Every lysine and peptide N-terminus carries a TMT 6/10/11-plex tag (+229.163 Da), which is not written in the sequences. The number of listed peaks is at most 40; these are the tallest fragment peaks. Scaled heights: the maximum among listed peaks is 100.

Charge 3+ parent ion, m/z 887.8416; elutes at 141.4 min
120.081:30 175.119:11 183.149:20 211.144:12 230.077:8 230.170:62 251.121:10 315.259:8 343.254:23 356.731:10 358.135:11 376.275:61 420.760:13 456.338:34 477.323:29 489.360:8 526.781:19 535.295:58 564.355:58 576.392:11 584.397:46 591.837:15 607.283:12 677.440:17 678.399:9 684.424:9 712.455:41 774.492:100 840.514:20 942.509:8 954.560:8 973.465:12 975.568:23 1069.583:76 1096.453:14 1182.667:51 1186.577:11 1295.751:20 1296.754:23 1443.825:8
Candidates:
1) ILQQQNDLIFMLSNPLSTK: 0.99
PTMs: only the fixed ones | Molecular formula: C114[13C]8H203N27[15N]2O34S | Calculated mass: 2660.4977 Da | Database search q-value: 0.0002 | Order not fixed by the main ion series: F10-L12, S13-N14
Fragment assignments: 774.492 [y5], 1069.583 [b7], 230.170 [cleaved tag], 376.275 [y1], 564.355 [y3], 1182.667 [b8], 584.397 [b3], 712.455 [b4], 456.338 [b2], 120.081 [imm(F)], 477.323 [y2], 975.568 [y7], 343.254 [b1], 1296.754 [b9 M+1], 183.149 [internal PL-CO], 840.514 [b5], 1295.751 [b9], 677.440 [y4], 211.144 [internal PL], 358.135 [internal QND], 315.259 [a1], 954.560 [b6], 230.077 [internal ND]

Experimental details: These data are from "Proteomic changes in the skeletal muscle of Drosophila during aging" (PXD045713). The sample under study is from Drosophila melanogaster. Sample details: run type: fraction series; strain: w1118; material: thorax (skeletal muscle), male; mixed conditions: age 1 week and 8 weeks; fraction: 15. The protease used was trypsin. Measured on Orbitrap Fusion (HCD).